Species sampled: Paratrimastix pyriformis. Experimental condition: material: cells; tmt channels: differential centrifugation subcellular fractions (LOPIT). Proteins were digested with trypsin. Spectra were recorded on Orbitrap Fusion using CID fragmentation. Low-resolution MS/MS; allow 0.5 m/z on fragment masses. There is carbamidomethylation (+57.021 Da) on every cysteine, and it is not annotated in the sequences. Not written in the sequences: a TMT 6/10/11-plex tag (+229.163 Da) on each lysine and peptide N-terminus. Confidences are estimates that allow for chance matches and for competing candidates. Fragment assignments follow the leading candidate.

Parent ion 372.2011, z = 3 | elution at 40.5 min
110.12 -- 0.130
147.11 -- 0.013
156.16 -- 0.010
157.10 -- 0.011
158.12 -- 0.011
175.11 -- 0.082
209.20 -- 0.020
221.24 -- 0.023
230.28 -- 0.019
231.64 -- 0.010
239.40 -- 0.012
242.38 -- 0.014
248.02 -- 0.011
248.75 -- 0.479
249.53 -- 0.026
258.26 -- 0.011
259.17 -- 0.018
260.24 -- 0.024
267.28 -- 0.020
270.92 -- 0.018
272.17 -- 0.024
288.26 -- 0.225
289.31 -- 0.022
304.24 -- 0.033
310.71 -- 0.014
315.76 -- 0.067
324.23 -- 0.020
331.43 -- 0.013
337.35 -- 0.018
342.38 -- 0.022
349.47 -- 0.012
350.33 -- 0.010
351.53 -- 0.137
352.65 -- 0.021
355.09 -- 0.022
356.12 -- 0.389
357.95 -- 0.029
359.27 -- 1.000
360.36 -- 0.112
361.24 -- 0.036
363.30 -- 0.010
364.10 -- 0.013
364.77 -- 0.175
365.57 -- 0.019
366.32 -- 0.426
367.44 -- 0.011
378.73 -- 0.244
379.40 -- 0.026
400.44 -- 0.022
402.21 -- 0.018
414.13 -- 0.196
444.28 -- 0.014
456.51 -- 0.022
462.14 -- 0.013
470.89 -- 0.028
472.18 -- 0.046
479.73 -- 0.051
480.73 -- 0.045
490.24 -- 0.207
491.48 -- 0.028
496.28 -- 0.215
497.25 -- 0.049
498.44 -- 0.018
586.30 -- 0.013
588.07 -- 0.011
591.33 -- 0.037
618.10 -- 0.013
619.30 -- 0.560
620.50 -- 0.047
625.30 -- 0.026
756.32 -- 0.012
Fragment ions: 175.11 (y1 +R); 288.26 (y2 +L); 359.27 (y3 +A); 496.28 (y4 +H); 248.75 (y4 2+); 625.30 (y5 +E); 490.24 (b2 +EM); 619.30 (b3 +E); 414.13 (b5 2+ +HA); 470.89 (b6 2+ +L); 472.18 (b2-H2O); 591.33 (a3); 378.73 (y6 2+ or b4 2+); 366.32 (p-H2O 3+); 110.12 (imm H); 360.36 (y3 iso1); 497.25 (y4 iso1); 620.50 (b3 iso1)
Interpretation: EMEHALR (prob. 99%)
Precursor mass error: +1.0 ppm | Cleavages seen: 5 of 6 | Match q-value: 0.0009 | Protein match: 60S ribosomal protein L36 (PAPYR_3021, A0ABQ8UQQ6) | Protein positions: 81-87 | Protein's organism: Paratrimastix pyriformis | Precursor neutral mass: 1113.581 Da | Termini: one end was not made by the enzyme